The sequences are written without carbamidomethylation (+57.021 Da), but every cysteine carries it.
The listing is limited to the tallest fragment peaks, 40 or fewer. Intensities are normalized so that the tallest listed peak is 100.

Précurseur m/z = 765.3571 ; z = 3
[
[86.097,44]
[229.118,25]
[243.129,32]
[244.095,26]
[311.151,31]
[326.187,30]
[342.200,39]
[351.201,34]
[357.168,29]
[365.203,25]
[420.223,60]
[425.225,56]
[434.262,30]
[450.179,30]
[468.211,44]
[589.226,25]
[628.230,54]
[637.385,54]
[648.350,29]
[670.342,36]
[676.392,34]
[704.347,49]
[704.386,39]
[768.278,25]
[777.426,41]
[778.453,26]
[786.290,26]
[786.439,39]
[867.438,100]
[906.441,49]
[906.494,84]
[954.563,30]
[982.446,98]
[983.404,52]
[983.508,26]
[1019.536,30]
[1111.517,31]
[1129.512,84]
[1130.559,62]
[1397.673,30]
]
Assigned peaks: {"86.097": "L/I immonium", "434.262": "y4", "468.211": "b4", "628.230": "b5", "676.392": "y6", "777.426": "y7", "906.494": "y8"}
Proposed peptide: [-17.0265]-QLDQCSAFVNEIETIESSLK
P(correct): 0.90
Modifications: cyclisation to pyroglutamate on the N-terminus | Matched intensity: 20% | Taxon: Homo sapiens | Precursor neutral mass: 2293.049 Da | Stretches of unproven order: Q1-Q4, S6-I12, I15-E16, S17-K20

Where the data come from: Taxonomy: Homo sapiens. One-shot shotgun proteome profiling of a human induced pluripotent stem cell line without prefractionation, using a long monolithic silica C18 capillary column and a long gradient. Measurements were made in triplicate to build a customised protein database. Experimental condition: strain: 201B7 induced pluripotent stem cell line (passage 32); material: cell lysate tryptic digest. Protein cleavage by trypsin. Which instrument? TripleTOF 5600.